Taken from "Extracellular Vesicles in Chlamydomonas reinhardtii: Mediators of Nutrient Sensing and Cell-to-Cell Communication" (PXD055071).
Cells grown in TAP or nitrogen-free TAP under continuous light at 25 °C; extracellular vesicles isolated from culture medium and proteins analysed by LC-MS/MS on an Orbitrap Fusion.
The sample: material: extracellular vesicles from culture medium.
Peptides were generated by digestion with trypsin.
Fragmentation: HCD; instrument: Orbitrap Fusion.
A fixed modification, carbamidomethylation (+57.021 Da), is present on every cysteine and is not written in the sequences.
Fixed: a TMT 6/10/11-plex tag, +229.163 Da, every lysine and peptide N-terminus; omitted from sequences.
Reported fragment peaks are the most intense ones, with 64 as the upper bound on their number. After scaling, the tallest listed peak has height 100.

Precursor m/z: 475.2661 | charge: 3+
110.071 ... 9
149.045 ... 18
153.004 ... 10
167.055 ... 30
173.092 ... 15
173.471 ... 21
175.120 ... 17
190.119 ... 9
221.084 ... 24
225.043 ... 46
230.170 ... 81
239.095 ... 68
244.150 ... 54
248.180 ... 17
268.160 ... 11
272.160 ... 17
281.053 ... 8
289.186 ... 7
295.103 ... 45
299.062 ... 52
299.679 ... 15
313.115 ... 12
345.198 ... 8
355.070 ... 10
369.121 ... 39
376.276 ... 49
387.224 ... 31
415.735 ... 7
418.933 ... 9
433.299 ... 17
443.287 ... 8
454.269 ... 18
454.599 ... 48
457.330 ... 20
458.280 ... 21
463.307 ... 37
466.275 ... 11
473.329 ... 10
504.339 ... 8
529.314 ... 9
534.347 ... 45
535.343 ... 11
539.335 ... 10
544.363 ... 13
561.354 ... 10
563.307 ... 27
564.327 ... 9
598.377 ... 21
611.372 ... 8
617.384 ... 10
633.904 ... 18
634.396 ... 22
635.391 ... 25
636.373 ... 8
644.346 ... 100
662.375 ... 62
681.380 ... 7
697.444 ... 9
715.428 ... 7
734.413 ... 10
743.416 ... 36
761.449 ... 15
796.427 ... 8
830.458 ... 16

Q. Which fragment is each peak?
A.
y1 +K 376.276
y2 +S 463.307
y3 +A 534.347
y4 +M[Oxidation] 681.380
b3 +AVE 529.314
b4 +D 644.346
b5 +V 743.416
y4-CH4SO 617.384
whole tag 230.170

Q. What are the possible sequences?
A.
1. AVEDVM[Oxidation]ASK - 98%